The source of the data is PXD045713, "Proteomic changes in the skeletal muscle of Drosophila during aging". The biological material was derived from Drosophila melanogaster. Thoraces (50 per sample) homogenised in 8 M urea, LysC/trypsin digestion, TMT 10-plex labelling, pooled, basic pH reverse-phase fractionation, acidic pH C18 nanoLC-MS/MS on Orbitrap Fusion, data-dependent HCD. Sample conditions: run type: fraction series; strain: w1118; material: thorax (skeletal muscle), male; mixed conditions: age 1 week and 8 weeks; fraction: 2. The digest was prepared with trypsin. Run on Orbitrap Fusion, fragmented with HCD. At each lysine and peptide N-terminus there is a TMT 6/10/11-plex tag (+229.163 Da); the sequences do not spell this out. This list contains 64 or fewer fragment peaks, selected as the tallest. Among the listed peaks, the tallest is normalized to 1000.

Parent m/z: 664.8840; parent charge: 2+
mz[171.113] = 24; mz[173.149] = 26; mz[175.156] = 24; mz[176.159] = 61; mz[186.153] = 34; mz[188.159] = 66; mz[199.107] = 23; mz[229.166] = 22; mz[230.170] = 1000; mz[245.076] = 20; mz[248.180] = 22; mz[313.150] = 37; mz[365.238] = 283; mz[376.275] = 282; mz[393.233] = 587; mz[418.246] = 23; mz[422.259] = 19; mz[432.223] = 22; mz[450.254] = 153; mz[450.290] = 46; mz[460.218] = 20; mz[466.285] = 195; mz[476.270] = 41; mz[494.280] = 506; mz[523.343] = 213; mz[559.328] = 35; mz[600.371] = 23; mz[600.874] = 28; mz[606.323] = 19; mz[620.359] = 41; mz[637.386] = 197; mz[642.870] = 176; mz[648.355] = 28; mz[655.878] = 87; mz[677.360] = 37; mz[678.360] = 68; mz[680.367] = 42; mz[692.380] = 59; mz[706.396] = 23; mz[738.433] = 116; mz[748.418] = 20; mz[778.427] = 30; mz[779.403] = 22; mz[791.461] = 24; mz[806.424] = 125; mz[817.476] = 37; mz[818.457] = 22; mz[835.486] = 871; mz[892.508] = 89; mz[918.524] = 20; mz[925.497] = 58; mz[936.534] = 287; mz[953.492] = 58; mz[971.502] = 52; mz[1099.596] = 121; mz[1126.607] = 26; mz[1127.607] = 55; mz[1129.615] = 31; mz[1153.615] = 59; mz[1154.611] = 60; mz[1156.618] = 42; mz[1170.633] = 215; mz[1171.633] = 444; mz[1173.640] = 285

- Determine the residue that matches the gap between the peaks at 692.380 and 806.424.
  The difference is 114.044, which corresponds to asparagine (N), residue mass 114.043.

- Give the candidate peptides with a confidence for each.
  YTPTNFK [0.99]

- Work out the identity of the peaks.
  230.170 tag ion | 835.486 y5 | 393.233 b1 | 494.280 b2 | 936.534 y6 | 365.238 a1 | 376.275 y1 | 523.343 y2 | 637.386 y3 | 466.285 a2 | 806.424 b5 | 738.433 y4 | 655.878 precursor-H2O^2 | 692.380 b4 | 953.492 b6 | 925.497 a6 | 476.270 b2-H2O | 620.359 y3-NH3 | 313.150 internal PTN | 817.476 y5-H2O | 778.427 a5 | 171.113 internal TP-CO | 199.107 internal TP | 418.246 y5^2 | 818.457 y5-NH3 | 918.524 y6-H2O | 460.218 internal PTNF